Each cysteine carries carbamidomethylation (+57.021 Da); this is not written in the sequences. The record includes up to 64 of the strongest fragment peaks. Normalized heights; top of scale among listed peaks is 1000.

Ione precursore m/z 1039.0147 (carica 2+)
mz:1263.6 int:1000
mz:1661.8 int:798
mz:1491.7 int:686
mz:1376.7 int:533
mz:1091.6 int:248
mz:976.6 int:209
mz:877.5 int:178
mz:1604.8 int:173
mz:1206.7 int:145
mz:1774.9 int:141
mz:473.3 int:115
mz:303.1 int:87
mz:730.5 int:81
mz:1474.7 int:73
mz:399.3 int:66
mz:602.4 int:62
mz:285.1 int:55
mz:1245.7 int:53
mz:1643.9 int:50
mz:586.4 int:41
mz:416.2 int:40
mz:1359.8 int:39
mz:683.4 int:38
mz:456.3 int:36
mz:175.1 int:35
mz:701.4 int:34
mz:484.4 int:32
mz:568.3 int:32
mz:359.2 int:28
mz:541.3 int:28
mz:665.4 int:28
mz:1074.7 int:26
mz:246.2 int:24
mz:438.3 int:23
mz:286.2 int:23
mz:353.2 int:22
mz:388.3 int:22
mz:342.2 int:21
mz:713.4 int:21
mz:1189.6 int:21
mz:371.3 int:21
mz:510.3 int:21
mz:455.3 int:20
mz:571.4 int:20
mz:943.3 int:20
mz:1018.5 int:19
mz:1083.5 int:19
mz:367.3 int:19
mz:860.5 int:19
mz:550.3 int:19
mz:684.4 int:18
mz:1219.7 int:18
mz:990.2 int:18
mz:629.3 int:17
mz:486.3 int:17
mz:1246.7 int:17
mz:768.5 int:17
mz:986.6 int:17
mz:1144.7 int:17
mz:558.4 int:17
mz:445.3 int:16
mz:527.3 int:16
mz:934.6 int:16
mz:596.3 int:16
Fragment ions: 246.2 y2 +AR, 359.2 y3 +L, 602.4 y5 +EN, 730.5 y6 +Q, 877.5 y7 +F, 976.6 y8 +V, 1091.6 y9 +D, 1206.7 y10 +D, 1263.6 y11 +G, 1376.7 y12 +I, 1491.7 y13 +D, 1604.8 y14 +L, 1661.8 y15 +G, 1774.9 y16 +I, 303.1 b3 +SSQ, 416.2 b4 +I, 586.4 b6 +GL, 701.4 b7 +D, 986.6 b10 +IGD, 342.2 y3-NH3, 713.4 y6-NH3, 860.5 y7-NH3, 1074.7 y9-NH3, 1189.6 y10-NH3, 1245.7 y11-H2O, 1359.8 y12-NH3, 1474.7 y13-NH3, 1643.9 y15-H2O, 285.1 b3-H2O, 399.3 b4-NH3, 568.3 b6-H2O, 683.4 b7-H2O, 1083.5 b11-H2O, 388.3 a4, 473.3 b5 or y4
Assignment: SSQIGLDIGDDVFQENLAR, 0.99
Calculated monoisotopic mass: 2076.0124 Da; Intensity explained: 90%; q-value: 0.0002; Measured neutral mass: 2076.015 Da; Order not shown by the fragments: S1-Q3, E15-N16, A18-R19

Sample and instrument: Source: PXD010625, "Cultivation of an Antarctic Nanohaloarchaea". Sample conditions: run type: fraction series; organism: Candidatus Nanohaloarchaeum antarcticus with Halorubrum lacusprofundi (enrichment co-culture); material: cells (whole cell protein extract); extract: SDS-PAGE gel slice, in-gel trypsin digest; fraction: gel slice below 52 kDa. Proteins were subjected to digestion with trypsin. MS used: Orbitrap Fusion Lumos. Expect fragment mass errors of up to 0.5 m/z.